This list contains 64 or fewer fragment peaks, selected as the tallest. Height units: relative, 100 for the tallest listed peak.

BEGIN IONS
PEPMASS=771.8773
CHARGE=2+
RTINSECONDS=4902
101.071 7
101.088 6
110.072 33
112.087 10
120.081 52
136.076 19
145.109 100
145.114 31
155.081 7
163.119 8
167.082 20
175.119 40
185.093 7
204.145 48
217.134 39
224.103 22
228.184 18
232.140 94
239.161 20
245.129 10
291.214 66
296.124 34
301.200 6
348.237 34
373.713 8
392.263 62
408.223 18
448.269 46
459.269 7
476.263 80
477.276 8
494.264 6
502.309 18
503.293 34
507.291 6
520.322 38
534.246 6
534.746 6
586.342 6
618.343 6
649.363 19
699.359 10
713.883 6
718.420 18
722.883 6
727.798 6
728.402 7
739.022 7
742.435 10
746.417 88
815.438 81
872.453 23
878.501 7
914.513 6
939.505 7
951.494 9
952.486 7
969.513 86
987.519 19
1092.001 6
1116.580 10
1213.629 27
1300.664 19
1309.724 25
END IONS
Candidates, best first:
- [iTRAQ4plex]-SPFPGS[Phospho]PEQTK[iTRAQ4plex] (99%)
Modifications: an iTRAQ 4-plex tag on the N-terminus, phosphorylation on S6 and an iTRAQ 4-plex tag on K11
Calculated mass: 1541.7371 Da
Precursor error: +1.9 ppm
Share of listed intensity explained: 69%
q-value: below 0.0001
Residues whose order the peaks leave open: P2-F3, P4-S6
Fragment annotation: imm. Q = 101.071 | imm. F = 120.081 | tag ion = 145.109 | int PG = 155.081 | a1 = 204.145 | int PF-CO = 217.134 | b1 = 232.140 | int PF = 245.129 | y1 = 291.214 | a2 = 301.200 | y5++ = 373.713 | y2 = 392.263 | y6-H3PO4++ = 408.223 | a3 = 448.269 | b3 = 476.263 | y3-H2O = 502.309 | y3-NH3 = 503.293 | y3 = 520.322 | y8++ = 534.246 | y8++ isotope = 534.746 | y4 = 649.363 | b6-H3PO4 = 699.359 | p-H3PO4++ = 722.883 | y5-H2O = 728.402 | y5 = 746.417 | y6-H3PO4 = 815.438 | y7-H3PO4 = 872.453 | y8-H3PO4 = 969.513 | y9-H3PO4 = 1116.580 | y10-H3PO4 = 1213.629

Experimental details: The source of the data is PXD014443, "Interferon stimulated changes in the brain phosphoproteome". Sampled organism(s): Mus musculus. Experimental condition: material: primary astrocytes; extract: singly phosphorylated peptides; fraction: 2. Proteolysis: trypsin. Instrument for these spectra: Q Exactive.